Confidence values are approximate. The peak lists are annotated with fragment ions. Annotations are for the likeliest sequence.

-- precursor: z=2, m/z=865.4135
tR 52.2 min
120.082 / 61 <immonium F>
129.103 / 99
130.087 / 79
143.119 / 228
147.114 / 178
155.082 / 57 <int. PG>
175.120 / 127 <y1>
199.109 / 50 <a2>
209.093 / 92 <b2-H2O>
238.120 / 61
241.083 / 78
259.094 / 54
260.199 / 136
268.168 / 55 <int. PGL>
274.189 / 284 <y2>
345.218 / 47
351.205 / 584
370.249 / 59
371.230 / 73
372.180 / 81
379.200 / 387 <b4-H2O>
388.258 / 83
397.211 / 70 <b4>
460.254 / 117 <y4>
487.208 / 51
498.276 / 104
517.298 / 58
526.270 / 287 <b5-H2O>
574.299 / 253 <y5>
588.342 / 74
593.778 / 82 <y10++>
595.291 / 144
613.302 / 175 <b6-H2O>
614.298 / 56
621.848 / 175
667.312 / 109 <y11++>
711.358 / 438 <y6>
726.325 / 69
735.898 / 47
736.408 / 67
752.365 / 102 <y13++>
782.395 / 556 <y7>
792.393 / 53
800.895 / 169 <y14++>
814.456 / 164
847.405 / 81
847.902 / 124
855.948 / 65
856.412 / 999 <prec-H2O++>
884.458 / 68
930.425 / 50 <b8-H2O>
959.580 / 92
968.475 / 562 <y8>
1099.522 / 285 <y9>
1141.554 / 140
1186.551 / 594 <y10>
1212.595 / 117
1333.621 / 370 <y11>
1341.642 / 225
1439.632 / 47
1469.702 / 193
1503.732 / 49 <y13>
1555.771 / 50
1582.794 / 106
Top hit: EPGLFSMWAHNGEVR
Est. probability: 99%
Modified residues: none | Elemental formula: C77H112N22O22S | Precursor error: +4.8 ppm | Intensity explained: 60% | Protein: Protocadherin beta-5 (PCDHB5, Q9Y5E4) | Position in protein: 610-624 | Species: Homo sapiens | Stretches of unproven order: G3-L4, G12-E13

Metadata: Species: Homo sapiens. Ion dissociation was performed by HCD.